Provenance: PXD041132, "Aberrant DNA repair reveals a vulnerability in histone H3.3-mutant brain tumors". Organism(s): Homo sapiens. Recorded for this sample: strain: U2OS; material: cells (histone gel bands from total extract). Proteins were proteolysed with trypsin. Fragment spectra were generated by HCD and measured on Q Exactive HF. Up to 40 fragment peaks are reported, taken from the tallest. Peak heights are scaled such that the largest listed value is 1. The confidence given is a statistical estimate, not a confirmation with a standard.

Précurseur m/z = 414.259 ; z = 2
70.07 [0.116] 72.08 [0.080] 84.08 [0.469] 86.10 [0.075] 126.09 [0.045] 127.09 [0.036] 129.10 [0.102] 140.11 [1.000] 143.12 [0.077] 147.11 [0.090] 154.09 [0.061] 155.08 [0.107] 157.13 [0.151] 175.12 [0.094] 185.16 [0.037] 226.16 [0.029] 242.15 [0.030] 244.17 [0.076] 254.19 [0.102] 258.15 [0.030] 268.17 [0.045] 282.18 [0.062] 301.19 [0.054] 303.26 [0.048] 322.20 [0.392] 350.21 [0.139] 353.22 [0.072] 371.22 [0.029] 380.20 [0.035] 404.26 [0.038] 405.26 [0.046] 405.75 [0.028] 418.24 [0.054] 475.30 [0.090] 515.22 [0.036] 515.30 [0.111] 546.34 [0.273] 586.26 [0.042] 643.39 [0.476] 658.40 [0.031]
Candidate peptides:
  K(prop)PAATRK: good
  (prop)-KPAATRK: speculative
The doubt is over which residue is modified.
PTMs: propionylation on K1
Chemical formula: C36H66N12O10
Share of listed intensity explained: 51%
Bond coverage: 5 of 6
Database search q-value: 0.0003
Neutral mass: 826.503 Da
Order not fixed by the main ion series: T5-R6
Peak identities (top candidate): 70.07 immonium P, 84.08 immonium K-NH3, 129.10 y1-H2O, 147.11 y1, 157.13 a1, 254.19 a2, 282.18 b2, 322.20 y6^2+, 353.22 b3, 404.26 y3, 405.26 prec-H2O^2+, 475.30 y4, 546.34 y5, 643.39 y6